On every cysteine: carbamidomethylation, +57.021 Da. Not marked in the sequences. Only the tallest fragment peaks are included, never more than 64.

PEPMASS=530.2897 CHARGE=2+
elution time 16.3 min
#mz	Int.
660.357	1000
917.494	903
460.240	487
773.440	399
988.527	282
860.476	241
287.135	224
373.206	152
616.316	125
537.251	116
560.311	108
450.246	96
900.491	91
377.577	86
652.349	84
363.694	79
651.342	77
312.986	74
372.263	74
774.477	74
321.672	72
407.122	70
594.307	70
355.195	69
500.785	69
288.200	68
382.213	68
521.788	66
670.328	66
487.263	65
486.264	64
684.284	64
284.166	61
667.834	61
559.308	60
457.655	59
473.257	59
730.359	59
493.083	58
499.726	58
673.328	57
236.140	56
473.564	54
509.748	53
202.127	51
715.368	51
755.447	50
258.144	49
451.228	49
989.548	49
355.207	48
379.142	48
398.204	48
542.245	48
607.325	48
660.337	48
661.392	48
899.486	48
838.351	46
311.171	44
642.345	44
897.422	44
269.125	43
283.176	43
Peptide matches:
* AAGSITVSPEK, probability 0.99
Modified residues: none
Molecular formula: C45H78N12O17
Theoretical neutral mass: 1058.5608 Da
Error: +3.8 ppm
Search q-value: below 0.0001
From protein: High-affinity zinc uptake system protein ZnuA (znuA, Q576K1)
Precursor neutral mass: 1058.565 Da
Order taken from the database: P9-K11
Labelled peaks: 373.206 = y3, 460.240 = y4, 559.308 = y5, 660.357 = y6, 773.440 = y7, 860.476 = y8, 917.494 = y9, 988.527 = y10, 287.135 = b4, 258.144 = y2-H2O, 355.195 = y3-H2O, 642.345 = y6-H2O, 899.486 = y9-H2O, 450.246 = y9-H2O(2+), 269.125 = b4-H2O

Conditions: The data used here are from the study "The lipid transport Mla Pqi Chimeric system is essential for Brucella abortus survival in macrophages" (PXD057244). This one is from Brucella abortus. Conditions of this sample: material: cell lysate; extract: Strep-tag affinity pull-down of MpcA (MagStrep XT beads). Cleaved with trypsin. Source instrument: timsTOF Pro.